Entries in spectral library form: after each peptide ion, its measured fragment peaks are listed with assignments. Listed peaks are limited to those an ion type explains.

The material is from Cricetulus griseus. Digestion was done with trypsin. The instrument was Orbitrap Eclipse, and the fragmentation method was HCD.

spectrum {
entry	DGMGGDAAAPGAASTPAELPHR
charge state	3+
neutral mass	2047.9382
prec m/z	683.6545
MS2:
175.1192[5] "y1"
226.1190[9] "internal APG"
297.1564[12] "internal AAPG"
301.1149[4] "internal GGDA"
304.0968[7] "b3"
361.1186[6] "b4"
409.2317[21] "y3"
410.2286[28] "y7^2+"
460.7519[4] "y8^2+"
515.1566[4] "b6-H2O"
522.3162[11] "y4"
533.1677[4] "b6"
586.1940[5] "b7-H2O"
604.2046[4] "b7"
634.3323[7] "y5-NH3"
643.3378[5] "y13-H2O^2+"
651.3588[9] "y5"
652.3431[48] "y13^2+"
657.2313[5] "b8-H2O"
675.2416[6] "b8"
687.8613[14] "y14^2+"
722.3958[10] "y6"
728.2682[9] "b9-H2O"
746.2788[17] "b9"
819.4485[100] "y7"
873.4336[4] "y19^2+"
900.3536[6] "b11"
920.4966[12] "y8"
971.3906[6] "b12"
1007.5284[21] "y9"
1078.5657[11] "y10"
1206.6243[6] "y12"
1303.6766[28] "y13"
}
Conf.: 99%

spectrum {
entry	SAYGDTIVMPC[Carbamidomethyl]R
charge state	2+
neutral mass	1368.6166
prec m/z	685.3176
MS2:
131.0815[10] "a2"
136.0757[63] "Y immonium"
159.0764[9] "b2"
175.1190[10] "y1"
322.1402[6] "b3"
336.1194[18] "internal YGD"
415.1765[9] "y3-NH3"
432.2029[57] "y3"
437.1675[8] "internal YGDT"
494.1889[6] "b5"
563.2440[58] "y4"
577.2263[8] "b6-H2O"
595.2370[7] "b6"
662.3124[100] "y5"
690.3099[7] "b7-H2O"
775.3961[36] "y6"
876.4443[39] "y7"
991.4706[21] "y8"
1030.4836[6] "y9-H2O"
1048.4926[58] "y9"
1211.5564[14] "y10"
}
Conf.: 99%

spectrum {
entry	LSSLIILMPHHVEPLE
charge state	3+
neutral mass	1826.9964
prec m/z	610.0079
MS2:
148.0606[49] "y1"
173.1287[64] "a2"
183.1494[34] "internal PL-CO"
199.1808[27] "internal LI-CO"
201.1237[65] "b2"
211.1445[30] "internal PL"
227.1758[39] "internal LI"
261.1449[17] "y2"
270.1454[57] "b3-H2O"
288.1560[28] "b3"
314.2080[34] "internal SLI"
340.2602[21] "internal LII"
358.1980[70] "y3"
373.2456[17] "a4"
383.2299[27] "b4-H2O"
401.2405[39] "b4"
427.2923[22] "internal SLII"
496.3137[16] "b5-H2O"
514.3246[32] "b5"
600.2902[42] "internal PHHVE"
627.4091[22] "b6"
697.3424[22] "internal PHHVEP"
957.4840[100] "y8"
1088.5212[34] "y9"
1201.6041[44] "y10"
1314.6877[26] "y11"
}
Conf.: 99%